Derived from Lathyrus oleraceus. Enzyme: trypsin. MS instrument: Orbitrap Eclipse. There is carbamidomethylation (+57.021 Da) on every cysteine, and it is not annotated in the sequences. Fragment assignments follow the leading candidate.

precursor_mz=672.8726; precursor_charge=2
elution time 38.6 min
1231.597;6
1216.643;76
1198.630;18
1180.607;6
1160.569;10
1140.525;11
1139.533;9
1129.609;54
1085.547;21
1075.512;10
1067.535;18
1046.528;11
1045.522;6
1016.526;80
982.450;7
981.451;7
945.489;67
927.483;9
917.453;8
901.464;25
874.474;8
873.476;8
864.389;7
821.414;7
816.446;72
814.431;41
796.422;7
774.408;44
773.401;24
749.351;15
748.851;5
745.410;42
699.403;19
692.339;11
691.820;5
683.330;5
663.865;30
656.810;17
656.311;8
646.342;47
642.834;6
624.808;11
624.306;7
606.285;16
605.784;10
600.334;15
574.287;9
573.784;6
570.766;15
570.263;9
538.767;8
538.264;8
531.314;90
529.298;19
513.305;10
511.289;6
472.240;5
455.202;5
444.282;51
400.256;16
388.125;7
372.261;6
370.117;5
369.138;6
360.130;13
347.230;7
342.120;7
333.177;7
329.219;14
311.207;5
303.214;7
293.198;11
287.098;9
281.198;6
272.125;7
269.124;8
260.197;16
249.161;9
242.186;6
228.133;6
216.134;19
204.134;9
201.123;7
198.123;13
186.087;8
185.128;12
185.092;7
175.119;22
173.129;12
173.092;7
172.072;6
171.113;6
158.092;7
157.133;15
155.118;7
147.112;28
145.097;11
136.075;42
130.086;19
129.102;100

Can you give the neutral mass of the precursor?
Computed: 1343.731 Da. Method: (m/z − 1.00728) × 2.

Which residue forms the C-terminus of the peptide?
K = lysine.

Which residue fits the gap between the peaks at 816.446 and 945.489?
Difference 129.043, in line with glutamate (E) (residue mass 129.043).

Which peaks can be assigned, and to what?
y1 (147.112) | y2 (260.197) | y3 (347.230) | y4 (444.282) | y5 (531.314) | y6 (646.342) | y7 (745.410) | y8 (816.446) | y9 (945.489) | y10 (1016.526) | y11 (1129.609) | y12 (1216.643) | b2 (216.134) | b3 (329.219) | b4 (400.256) | b5 (529.298) | b6 (600.334) | b7 (699.403) | b8 (814.431) | b9 (901.464) | b11 (1085.547) | b12 (1198.630) | y1-18 (129.102) | y1-17 (130.086) | y2-18 (242.186) | y5-18 (513.305) | y9-18 (927.483) | b2-18 (198.123) | b3-18 (311.207) | b5-18 (511.289) | b8-18 (796.422) | b11-18 (1067.535) | a4 (372.261) | prec-18^2 (663.865) | int(LA-28) (157.133) | int(AV) (171.113) | int(SL-28) (173.129) | int(SP) (185.092) | int(LA) (185.128) | int(SL) (201.123) | int(AEA) (272.125)

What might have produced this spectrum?
1) KSLAEAVDSPSLK	secure

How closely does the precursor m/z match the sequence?
The calculated m/z comes out at 672.8721, for an error of +0.7 ppm.